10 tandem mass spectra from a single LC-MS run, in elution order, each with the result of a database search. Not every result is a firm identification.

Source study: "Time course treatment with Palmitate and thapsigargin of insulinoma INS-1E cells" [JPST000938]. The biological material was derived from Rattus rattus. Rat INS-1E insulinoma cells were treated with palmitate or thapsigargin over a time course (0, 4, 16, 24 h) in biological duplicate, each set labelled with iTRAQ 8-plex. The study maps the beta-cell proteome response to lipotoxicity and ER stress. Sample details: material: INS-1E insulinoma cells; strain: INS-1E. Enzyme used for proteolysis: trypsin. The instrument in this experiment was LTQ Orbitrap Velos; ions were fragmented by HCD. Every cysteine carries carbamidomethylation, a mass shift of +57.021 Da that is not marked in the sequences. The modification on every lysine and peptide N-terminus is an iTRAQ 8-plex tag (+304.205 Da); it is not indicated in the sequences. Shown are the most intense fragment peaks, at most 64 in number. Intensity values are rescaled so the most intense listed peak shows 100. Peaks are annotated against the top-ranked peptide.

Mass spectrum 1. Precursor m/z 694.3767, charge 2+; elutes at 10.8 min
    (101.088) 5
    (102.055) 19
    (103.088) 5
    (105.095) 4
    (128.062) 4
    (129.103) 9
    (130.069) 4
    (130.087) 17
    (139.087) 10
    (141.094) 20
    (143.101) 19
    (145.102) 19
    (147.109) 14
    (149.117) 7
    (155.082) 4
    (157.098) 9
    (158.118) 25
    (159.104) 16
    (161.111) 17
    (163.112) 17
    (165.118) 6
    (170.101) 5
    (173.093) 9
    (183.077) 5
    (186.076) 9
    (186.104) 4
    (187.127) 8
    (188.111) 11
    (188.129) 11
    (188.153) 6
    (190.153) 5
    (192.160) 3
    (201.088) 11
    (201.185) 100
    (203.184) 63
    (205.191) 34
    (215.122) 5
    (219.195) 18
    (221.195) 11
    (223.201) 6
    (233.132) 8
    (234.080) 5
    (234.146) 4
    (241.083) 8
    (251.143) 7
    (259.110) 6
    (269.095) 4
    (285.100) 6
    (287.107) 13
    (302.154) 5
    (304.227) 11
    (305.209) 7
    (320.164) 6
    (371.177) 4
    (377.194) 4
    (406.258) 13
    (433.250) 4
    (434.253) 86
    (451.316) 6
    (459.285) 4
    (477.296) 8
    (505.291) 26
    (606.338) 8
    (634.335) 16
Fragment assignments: 451.316 = y1 +K, 434.253 = b1 +E, 505.291 = b2 +A, 634.335 = b3 +E, 406.258 = a1, 477.296 = a2, 606.338 = a3, 102.055 = immonium E, 305.209 = tag ion
Best hit: EAEESSK
Match probability: 99%
Mass error: -4.6 ppm
Residues the ladder does not order: E4-S6

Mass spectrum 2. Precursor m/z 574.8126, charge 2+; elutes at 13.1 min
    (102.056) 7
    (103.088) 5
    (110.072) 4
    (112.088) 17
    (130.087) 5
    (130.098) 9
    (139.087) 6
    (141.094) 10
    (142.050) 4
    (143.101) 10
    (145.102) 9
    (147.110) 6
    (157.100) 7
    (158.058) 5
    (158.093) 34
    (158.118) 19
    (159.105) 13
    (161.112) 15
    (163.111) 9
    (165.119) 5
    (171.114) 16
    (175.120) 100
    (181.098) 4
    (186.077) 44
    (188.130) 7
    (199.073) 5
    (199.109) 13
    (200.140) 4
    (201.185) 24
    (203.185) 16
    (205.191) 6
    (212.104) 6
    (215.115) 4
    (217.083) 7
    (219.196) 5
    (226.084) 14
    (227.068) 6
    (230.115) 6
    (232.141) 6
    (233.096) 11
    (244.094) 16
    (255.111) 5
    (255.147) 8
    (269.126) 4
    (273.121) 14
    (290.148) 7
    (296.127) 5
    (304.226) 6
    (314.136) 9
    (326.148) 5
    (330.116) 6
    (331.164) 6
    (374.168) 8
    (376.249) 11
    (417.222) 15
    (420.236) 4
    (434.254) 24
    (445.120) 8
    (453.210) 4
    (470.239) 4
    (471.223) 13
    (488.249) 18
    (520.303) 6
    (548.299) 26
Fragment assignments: 175.120 = y1 +R, 290.148 = y2 +D, 488.249 = y4 +PT, 434.254 = b1 +E, 548.299 = b2 +N, 158.093 = y1-NH3, 273.121 = y2-NH3, 374.168 = y3-NH3, 470.239 = y4-H2O, 471.223 = y4-NH3, 520.303 = a2, 296.127 = PTD-H2O internal, 314.136 = PTD internal, 102.056 = immonium E, 112.088 = immonium R-NH3
Best hit: ENIPTDR
Match probability: 99%
Mass error: -2.9 ppm
Residues the ladder does not order: P4-T5

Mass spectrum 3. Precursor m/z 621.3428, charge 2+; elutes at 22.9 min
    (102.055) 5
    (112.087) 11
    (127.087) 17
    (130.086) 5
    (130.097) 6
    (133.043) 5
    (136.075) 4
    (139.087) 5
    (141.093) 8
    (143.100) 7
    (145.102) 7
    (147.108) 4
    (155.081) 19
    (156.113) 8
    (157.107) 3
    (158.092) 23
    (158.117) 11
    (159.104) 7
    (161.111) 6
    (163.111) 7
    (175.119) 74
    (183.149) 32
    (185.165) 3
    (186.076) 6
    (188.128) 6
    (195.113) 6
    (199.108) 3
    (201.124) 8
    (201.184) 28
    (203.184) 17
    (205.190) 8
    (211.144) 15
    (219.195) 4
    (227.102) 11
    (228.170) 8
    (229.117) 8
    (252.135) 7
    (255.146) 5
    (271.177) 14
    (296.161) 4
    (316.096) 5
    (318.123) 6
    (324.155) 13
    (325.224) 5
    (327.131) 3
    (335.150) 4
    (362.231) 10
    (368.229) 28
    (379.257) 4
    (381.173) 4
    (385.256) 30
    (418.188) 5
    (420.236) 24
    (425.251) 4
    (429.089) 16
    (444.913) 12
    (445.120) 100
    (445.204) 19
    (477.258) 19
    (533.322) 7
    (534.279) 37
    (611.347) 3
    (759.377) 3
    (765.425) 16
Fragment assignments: 175.119 = y1 +R, 385.256 = y3 +PL, 611.347 = y5 +PE, 765.425 = y7 +GP, 362.231 = b1 +G, 477.258 = b2 +D, 534.279 = b3 +G, 157.107 = y1-H2O, 158.092 = y1-NH3, 271.177 = y2-NH3, 368.229 = y3-NH3, 252.135 = GPP internal, 324.155 = PPE internal, 381.173 = GPPE internal, 102.055 = immonium E, 112.087 = immonium R-NH3
Best hit: GDGPPEPLR
Match probability: 99%
Mass error: -0.6 ppm
Residues the ladder does not order: P5-E6, P7-L8

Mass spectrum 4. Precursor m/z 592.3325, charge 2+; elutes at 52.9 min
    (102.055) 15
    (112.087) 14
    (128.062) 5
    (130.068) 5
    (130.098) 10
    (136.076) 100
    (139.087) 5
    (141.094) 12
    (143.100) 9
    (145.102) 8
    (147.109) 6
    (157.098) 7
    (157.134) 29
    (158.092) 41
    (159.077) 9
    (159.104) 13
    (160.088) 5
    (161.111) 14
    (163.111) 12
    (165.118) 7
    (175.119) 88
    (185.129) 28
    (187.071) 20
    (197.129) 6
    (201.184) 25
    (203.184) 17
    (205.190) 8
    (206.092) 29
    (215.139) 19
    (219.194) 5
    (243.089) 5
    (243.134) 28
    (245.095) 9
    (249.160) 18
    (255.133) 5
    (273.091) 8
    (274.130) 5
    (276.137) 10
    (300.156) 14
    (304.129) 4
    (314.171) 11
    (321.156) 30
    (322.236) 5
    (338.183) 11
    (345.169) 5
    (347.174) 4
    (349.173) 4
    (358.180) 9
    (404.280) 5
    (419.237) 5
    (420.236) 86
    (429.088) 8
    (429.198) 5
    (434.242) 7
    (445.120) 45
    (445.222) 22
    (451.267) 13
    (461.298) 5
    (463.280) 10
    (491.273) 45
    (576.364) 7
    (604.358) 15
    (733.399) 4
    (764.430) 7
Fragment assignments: 175.119 = y1 +R, 338.183 = y2 +Y, 451.267 = y3 +L, 764.430 = y6 +AIE, 420.236 = b1 +D, 491.273 = b2 +A, 604.358 = b3 +I, 733.399 = b4 +E, 158.092 = y1-NH3, 321.156 = y2-NH3, 434.242 = y3-NH3, 463.280 = a2, 576.364 = a3, 157.134 = AI-CO internal, 185.129 = AI internal, 215.139 = IE-CO internal, 243.134 = IE internal, 314.171 = AIE internal, 102.055 = immonium E, 112.087 = immonium R-NH3, 136.076 = immonium Y
Best hit: DAIELYR
Match probability: 80%
Alternatives: DALELYR (20%)
The I/L forms fit the peaks equally well.

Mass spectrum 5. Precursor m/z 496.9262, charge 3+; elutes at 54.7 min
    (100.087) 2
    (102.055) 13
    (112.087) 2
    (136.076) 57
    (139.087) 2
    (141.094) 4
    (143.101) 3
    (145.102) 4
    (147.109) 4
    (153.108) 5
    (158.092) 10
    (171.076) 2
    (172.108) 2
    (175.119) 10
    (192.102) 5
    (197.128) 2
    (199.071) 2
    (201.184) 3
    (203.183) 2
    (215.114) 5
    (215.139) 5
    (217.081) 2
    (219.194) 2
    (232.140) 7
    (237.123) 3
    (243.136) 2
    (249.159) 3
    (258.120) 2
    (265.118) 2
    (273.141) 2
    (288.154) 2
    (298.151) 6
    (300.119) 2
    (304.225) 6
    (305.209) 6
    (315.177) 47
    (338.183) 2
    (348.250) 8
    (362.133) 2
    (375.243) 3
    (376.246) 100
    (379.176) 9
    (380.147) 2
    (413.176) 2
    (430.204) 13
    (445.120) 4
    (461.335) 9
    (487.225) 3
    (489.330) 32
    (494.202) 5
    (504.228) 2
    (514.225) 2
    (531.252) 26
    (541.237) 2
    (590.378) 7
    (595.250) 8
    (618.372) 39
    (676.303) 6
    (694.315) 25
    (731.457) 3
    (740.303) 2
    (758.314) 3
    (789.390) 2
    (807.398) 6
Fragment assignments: 175.119 = y1 +R, 232.140 = y2 +G, 379.176 = y3 +M(ox), 494.202 = y4 +D, 595.250 = y5 +T, 758.314 = y6 +Y, 376.246 = b1 +A, 489.330 = b2 +I, 618.372 = b3 +E, 731.457 = b4 +I, 158.092 = y1-NH3, 215.114 = y2-NH3, 315.177 = y3-CH4SO, 430.204 = y4-CH4SO, 531.252 = y5-CH4SO, 694.315 = y6-CH4SO, 740.303 = y6-H2O, 807.398 = y7-CH4SO, 348.250 = a1, 461.335 = a2, 590.378 = a3, 199.071 = TD-H2O internal, 215.139 = IE-CO internal, 217.081 = TD internal, 237.123 = YT-CO internal, 243.136 = IE internal, 265.118 = YT internal, 362.133 = YTD-H2O internal, 380.147 = YTD internal, 102.055 = immonium E, 112.087 = immonium R-NH3, 136.076 = immonium Y, 305.209 = tag ion
Best hit: AIEIYTDM(ox)GR
Match probability: 99%
Mass error: -2.0 ppm
Residues the ladder does not order: none

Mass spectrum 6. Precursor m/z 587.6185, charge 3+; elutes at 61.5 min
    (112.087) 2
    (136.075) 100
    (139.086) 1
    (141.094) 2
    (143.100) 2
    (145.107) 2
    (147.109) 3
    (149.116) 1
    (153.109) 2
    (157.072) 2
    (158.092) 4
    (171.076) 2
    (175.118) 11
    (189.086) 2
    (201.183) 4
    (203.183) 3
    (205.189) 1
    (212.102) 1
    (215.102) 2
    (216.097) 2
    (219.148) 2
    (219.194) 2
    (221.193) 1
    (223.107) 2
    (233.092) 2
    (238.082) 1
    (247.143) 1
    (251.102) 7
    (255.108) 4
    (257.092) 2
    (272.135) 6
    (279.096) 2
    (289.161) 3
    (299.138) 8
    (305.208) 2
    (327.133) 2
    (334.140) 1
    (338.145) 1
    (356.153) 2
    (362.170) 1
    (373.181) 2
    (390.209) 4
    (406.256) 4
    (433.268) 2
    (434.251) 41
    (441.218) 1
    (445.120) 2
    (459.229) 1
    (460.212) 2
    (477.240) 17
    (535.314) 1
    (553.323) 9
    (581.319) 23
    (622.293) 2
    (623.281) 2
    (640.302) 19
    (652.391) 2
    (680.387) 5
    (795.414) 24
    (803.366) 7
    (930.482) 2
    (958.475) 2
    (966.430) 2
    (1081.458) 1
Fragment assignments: 175.118 = y1 +R, 289.161 = y2 +N, 390.209 = y3 +T, 477.240 = y4 +S, 640.302 = y5 +Y, 803.366 = y6 +Y, 966.430 = y7 +Y, 1081.458 = y8 +D, 434.251 = b1 +E, 581.319 = b2 +F, 680.387 = b3 +V, 795.414 = b4 +D, 958.475 = b5 +Y, 158.092 = y1-NH3, 272.135 = y2-NH3, 373.181 = y3-NH3, 459.229 = y4-H2O, 460.212 = y4-NH3, 622.293 = y5-H2O, 623.281 = y5-NH3, 406.256 = a1, 553.323 = a2, 652.391 = a3, 930.482 = a5, 171.076 = ST-H2O internal, 189.086 = ST internal, 215.102 = VD internal, 216.097 = TN internal, 219.148 = FV-CO internal, 223.107 = YS-CO internal, 233.092 = YS-H2O internal, 247.143 = FV internal, 251.102 = YS internal, 279.096 = DY internal, 299.138 = YY-CO internal, 327.133 = YY internal, 362.170 = FVD internal, 112.087 = immonium R-NH3, 136.075 = immonium Y, 305.208 = tag ion
Best hit: EFVDYYYSTNR
Match probability: 99%
Mass error: -1.3 ppm
Residues the ladder does not order: none

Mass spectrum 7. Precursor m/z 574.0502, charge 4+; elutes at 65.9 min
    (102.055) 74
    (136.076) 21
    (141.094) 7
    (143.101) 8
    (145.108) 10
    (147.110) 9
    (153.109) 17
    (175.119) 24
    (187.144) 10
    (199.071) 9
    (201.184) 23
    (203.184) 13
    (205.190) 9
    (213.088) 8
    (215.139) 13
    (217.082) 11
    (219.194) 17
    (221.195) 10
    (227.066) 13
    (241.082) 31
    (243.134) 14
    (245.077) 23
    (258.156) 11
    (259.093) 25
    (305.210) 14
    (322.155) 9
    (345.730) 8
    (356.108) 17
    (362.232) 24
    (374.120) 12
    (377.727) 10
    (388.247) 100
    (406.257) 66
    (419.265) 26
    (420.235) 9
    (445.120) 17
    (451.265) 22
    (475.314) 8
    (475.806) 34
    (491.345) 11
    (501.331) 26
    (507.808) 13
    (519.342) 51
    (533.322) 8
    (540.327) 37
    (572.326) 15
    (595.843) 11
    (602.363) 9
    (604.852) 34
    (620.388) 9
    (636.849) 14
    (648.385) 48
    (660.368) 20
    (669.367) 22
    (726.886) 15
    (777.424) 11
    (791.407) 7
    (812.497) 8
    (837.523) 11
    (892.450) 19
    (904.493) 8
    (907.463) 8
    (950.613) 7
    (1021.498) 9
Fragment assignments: 175.119 = y1 +R, 322.155 = y2 +M(ox), 377.727 = y3++ +K, 451.265 = y4++ +F, 507.808 = y5++ +L, 572.326 = y6++ +E, 636.849 = y7++ +E, 406.257 = b1 +T, 519.342 = b2 +L, 648.385 = b3 +E, 777.424 = b4 +E, 892.450 = b5 +D, 1021.498 = b6 +E, 258.156 = y2-CH4SO, 345.730 = y3-CH4SO++, 837.523 = y4-CH4SO, 419.265 = y4-CH4SO++, 950.613 = y5-CH4SO, 475.806 = y5-CH4SO++, 540.327 = y6-CH4SO++, 604.852 = y7-CH4SO++, 501.331 = b2-H2O, 491.345 = a2, 620.388 = a3, 356.108 = EED-H2O internal, 374.120 = EED internal, 102.055 = immonium E, 305.210 = tag ion
Best hit: TLEEDEEELFKM(ox)R
Match probability: 99%
Mass error: -2.3 ppm
Residues the ladder does not order: none

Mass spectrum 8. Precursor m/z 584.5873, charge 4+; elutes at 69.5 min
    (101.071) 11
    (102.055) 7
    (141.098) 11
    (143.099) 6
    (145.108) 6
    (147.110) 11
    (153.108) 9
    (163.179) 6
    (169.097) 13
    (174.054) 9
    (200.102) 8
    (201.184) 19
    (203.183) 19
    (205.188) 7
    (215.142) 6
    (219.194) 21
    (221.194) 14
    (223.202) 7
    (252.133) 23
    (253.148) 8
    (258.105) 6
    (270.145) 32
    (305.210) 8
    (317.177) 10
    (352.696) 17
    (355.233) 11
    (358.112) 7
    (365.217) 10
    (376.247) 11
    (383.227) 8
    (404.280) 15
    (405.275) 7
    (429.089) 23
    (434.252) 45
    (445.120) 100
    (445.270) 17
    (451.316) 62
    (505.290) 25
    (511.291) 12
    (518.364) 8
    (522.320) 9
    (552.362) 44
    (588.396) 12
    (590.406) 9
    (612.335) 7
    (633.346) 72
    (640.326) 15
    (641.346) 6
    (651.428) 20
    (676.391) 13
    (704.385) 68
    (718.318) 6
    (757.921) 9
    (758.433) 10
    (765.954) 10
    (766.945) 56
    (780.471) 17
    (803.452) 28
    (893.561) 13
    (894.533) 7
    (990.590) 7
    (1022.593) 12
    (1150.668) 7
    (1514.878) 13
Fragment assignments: 451.316 = y1 +K, 552.362 = y2 +T, 651.428 = y3 +V, 780.471 = y4 +E, 893.561 = y5 +L, 1022.593 = y6 +E, 1150.668 = y7 +Q, 766.945 = y11++, 434.252 = b1 +E, 505.290 = b2 +A, 633.346 = b3 +Q, 704.385 = b4 +A, 803.452 = b5 +V, 1514.878 = y11-H2O, 758.433 = y11-NH3++, 676.391 = a4, 141.098 = PA-CO internal, 169.097 = PA internal, 200.102 = AQ internal, 215.142 = TL internal, 252.133 = PAT-H2O internal, 258.105 = QE internal, 270.145 = PAT internal, 383.227 = PATL internal, 511.291 = PATLQ internal, 640.326 = PATLQE internal, 101.071 = immonium Q, 102.055 = immonium E, 305.210 = tag ion
Best hit: EAQAVPATLQELEVTK
Match probability: 99%
Mass error: -2.4 ppm
Residues the ladder does not order: P6-L9

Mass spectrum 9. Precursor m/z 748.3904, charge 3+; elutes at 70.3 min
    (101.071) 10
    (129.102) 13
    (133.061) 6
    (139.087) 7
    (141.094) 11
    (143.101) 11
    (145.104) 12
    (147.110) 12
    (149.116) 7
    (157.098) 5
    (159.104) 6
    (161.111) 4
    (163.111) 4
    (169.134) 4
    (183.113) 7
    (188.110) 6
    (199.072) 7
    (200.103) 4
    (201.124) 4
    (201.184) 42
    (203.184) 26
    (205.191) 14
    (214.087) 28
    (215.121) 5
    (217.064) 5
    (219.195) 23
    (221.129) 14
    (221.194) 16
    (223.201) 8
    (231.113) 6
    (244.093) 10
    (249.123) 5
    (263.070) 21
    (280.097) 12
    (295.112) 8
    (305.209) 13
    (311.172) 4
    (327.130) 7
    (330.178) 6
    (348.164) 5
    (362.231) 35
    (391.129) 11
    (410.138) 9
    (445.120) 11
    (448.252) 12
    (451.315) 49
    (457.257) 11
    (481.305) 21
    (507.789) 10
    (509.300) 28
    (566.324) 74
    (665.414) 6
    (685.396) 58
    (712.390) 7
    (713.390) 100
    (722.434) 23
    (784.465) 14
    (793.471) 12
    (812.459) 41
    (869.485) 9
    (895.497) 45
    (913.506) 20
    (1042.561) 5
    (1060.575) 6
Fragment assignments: 451.315 = y1 +K, 665.414 = y3 +VD, 722.434 = y4 +G, 793.471 = y5 +A, 362.231 = b1 +G, 509.300 = b2 +F, 566.324 = b3 +G, 713.390 = b4 +F, 812.459 = b5 +V, 913.506 = b6 +T, 1060.575 = b7 +F, 895.497 = b6-H2O, 1042.561 = b7-H2O, 481.305 = a2, 685.396 = a4, 784.465 = a5, 129.102 = GV-CO internal, 157.098 = GV internal, 183.113 = VT-H2O internal, 200.103 = QA internal, 201.124 = VT internal, 221.129 = TF-CO internal, 231.113 = TF-H2O internal, 244.093 = DQ internal, 249.123 = TF internal, 263.070 = M(ox)D internal, 295.112 = FM(ox) internal, 391.129 = M(ox)DQ internal, 410.138 = FM(ox)D internal, 101.071 = immonium Q, 305.209 = tag ion
Best hit: GFGFVTFM(ox)DQAGVDK
Match probability: 99%
Mass error: -2.7 ppm
Residues the ladder does not order: M8-Q10, V13-D14

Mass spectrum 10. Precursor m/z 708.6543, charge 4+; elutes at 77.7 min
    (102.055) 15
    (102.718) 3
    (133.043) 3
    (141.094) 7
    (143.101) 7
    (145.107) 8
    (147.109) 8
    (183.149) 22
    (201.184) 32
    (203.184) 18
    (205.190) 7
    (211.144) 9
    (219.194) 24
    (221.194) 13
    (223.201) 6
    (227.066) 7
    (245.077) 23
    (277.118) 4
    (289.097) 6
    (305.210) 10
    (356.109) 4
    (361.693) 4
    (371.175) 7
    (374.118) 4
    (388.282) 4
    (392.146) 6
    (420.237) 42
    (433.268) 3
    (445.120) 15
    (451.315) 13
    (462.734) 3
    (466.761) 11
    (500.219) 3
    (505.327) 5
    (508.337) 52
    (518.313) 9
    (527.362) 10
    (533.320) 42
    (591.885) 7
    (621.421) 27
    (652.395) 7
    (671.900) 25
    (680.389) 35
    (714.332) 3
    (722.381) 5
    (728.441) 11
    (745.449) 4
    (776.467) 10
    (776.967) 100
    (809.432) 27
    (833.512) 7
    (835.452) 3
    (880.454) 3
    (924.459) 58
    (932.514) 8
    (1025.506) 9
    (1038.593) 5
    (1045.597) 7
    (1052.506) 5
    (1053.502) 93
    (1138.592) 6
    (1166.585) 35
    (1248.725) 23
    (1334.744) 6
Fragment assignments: 451.315 = y1 +K, 508.337 = y2 +G, 621.421 = y3 +I, 527.362 = y4++ +K, 591.885 = y5++ +E, 671.900 = y6++ +C, 728.441 = y7++ +L, 776.967 = y8++ +P, 518.313 = y8+++, 833.512 = y9++ +I, 420.237 = b1 +D, 533.320 = b2 +L, 680.389 = b3 +F, 809.432 = b4 +E, 924.459 = b5 +D, 1053.502 = b6 +E, 1166.585 = b7 +L, 505.327 = a2, 652.395 = a3, 1025.506 = a6, 1138.592 = a7, 183.149 = IP-CO internal, 211.144 = IP internal, 227.066 = ED-H2O internal, 245.077 = ED internal, 277.118 = FE internal, 356.109 = EDE-H2O internal, 371.175 = PLC internal, 374.118 = EDE internal, 392.146 = FED internal, 500.219 = PLCE internal, 722.381 = CEK internal, 835.452 = LCEK internal, 932.514 = PLCEK internal, 1045.597 = PLCEKI internal, 102.055 = immonium E, 133.043 = immonium C(cam), 305.210 = tag ion
Best hit: DLFEDELIPLCEKIGK
Match probability: 99%
Mass error: -1.3 ppm
Residues the ladder does not order: none